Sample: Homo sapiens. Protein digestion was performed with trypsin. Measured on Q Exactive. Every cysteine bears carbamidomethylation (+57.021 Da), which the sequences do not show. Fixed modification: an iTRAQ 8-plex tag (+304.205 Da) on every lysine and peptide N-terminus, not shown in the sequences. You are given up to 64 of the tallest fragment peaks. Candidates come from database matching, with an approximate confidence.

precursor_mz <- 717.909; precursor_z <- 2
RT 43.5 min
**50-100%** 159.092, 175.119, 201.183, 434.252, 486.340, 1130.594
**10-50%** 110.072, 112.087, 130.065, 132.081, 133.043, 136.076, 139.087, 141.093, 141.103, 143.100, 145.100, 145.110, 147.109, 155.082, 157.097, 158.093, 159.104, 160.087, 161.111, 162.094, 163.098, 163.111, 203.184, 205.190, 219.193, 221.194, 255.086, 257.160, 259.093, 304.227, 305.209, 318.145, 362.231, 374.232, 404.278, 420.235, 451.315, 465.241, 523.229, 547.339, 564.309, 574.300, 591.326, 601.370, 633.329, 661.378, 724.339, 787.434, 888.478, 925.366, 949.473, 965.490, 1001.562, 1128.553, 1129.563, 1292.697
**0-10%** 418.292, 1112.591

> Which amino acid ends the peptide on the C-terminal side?
Arginine (R).

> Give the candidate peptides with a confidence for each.
ELTGEDVLVR
P(correct): 99%
Other possibilities: -

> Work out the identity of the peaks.
y1+ at 175.119, b1+ at 434.252, y4+ at 486.340, y1-NH3+ at 158.093, y9+ at 1001.562, b6+ at 949.473, y8+ at 888.478, b2+ at 547.339, y2-NH3+ at 257.160, imm(R-NH3) at 112.087, y7+ at 787.434, y5+ at 601.370